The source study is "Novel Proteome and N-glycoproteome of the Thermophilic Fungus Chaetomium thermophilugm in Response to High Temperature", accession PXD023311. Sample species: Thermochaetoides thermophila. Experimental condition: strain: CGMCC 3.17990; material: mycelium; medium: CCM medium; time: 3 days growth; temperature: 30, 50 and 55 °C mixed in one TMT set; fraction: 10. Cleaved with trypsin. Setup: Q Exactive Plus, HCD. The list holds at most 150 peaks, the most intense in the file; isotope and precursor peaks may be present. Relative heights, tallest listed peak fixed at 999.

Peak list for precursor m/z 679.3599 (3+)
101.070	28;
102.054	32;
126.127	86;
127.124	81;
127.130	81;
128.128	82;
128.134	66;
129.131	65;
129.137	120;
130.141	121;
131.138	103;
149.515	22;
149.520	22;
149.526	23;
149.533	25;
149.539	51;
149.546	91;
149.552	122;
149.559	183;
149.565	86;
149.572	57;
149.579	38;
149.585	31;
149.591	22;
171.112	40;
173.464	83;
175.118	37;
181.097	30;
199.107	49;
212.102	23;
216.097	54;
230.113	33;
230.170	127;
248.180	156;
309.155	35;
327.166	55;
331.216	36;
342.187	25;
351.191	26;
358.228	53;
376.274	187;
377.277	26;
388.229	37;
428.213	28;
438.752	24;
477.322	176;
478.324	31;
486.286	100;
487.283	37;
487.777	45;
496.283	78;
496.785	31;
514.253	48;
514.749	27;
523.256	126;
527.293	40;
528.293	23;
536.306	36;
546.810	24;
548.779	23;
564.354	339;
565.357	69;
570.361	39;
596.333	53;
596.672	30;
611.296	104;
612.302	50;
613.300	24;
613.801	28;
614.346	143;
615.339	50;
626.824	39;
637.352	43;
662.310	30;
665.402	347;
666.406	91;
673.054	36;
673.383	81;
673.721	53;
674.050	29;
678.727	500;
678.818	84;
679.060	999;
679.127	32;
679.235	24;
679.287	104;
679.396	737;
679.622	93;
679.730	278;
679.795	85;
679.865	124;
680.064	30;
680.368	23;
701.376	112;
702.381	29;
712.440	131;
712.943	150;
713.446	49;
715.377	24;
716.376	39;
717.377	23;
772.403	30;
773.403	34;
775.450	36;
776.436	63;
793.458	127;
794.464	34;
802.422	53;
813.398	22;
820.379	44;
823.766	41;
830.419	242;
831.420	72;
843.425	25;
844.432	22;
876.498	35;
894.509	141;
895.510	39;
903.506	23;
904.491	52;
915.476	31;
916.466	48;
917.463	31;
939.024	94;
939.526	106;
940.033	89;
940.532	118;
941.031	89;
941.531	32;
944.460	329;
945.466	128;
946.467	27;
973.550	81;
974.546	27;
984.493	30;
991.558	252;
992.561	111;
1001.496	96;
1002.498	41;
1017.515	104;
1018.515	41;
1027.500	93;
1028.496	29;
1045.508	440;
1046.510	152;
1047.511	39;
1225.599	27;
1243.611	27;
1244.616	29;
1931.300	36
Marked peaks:
b7 1045.508
y4 665.402
y3 564.354
b6 944.460
y7 991.558
b5 830.419
y1 376.274
y2 477.322
b7 isotope 1046.510
b3 614.346
y6 894.509
b6 isotope 945.466
y5 793.458
whole tag 230.170
tag reporter 130.141
tag reporter 129.137
b4 701.376
y7 isotope 992.561
a7 1017.515
tag reporter 131.138
b2 486.286
b7-H2O 1027.500
y4 isotope 666.406
tag reporter 126.127
tag reporter 128.128
a4 673.383
tag reporter 127.130
tag reporter 127.124
y7-H2O 973.550
y7++ 496.283
b5 isotope 831.420
y3 isotope 565.357
tag reporter 128.134
tag reporter 129.131
y5-NH3 776.436
int PTQ 327.166
int QS 216.097
b1 358.228
a5 802.422
b3-H2O 596.333
int TP 199.107
a6 916.466
a7 isotope 1018.515
int TP-CO 171.112
b7 2nd isotope 1047.511
y6 isotope 895.510
y7-H2O++ 487.283
y5-H2O++ 388.229
y5-H2O 775.450
y6-H2O 876.498
int PTQ-H2O 309.155
y5 isotope 794.464
int TQ 230.113
imm. E 102.054
y2 isotope 478.324
a6 isotope 917.463
y7++ isotope 496.785
int TP-H2O 181.097
b7-H2O isotope 1028.496
b9 isotope 1244.616
b4 isotope 702.381
imm. Q 101.070
int TPTQ 428.213
y7-H2O isotope 974.546
b6 2nd isotope 946.467
b9 1243.611
b9-H2O 1225.599
y1 isotope 377.277
y6-H2O++ 438.752
y8++ 546.810
int TQ-H2O 212.102
b5-NH3 813.398
Call: [TMT6plex]-QQQSENTPTQTSTK[TMT6plex]
Estimated confidence: secure, 99%
Modifications: a TMT 6/10/11-plex tag on the N-terminus and a TMT 6/10/11-plex tag on K14; Mass error: -0.4 ppm; Explained intensity: 49%; Protein: Uncharacterized protein (CTHT_0025970, G0S697); Location: 357-370; Measured neutral mass: 2035.058 Da; Termini: one end was not made by the enzyme